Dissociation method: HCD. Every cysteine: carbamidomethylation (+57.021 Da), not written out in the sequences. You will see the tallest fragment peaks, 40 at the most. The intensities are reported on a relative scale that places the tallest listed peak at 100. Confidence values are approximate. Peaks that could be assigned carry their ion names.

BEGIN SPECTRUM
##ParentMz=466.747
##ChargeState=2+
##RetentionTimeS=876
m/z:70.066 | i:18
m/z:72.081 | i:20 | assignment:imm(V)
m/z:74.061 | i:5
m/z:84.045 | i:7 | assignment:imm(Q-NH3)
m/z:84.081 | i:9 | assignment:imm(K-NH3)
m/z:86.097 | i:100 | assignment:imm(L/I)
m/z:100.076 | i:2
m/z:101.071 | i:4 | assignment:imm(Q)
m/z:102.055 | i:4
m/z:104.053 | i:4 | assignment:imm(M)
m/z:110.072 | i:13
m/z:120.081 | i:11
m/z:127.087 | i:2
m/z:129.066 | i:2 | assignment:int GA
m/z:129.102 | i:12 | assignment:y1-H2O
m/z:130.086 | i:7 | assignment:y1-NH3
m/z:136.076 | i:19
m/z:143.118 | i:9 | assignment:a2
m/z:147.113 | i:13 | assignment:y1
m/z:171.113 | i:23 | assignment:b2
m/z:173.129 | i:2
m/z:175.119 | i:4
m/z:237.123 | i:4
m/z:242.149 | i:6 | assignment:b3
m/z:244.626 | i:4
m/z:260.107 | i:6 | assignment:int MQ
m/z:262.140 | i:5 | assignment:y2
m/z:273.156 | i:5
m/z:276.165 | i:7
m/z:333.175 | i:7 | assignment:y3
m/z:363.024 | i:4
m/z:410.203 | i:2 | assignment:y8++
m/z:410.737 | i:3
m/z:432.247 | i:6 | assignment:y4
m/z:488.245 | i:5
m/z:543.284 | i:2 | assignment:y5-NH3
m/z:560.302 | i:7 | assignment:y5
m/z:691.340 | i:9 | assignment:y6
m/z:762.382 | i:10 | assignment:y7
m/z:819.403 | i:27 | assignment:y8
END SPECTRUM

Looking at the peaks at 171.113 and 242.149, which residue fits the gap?
Difference 71.036, in line with alanine (A) (residue mass 71.037).

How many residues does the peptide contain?
It contains 9 residues.

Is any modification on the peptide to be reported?
Modifications to report: none.

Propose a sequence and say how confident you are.
LGAMQVADK - almost certain

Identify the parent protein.
Beta-catenin-like protein 1 (CTNNBL1, Q8WYA6), residues 449 to 457.

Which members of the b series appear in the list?
b2 and b3.

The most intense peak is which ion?
What appears at m/z 86.097 is imm(L/I), namely the immonium ion of leucine or isoleucine.

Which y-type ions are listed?
y1, y2, y3, y4, y5, y6, y7 and y8.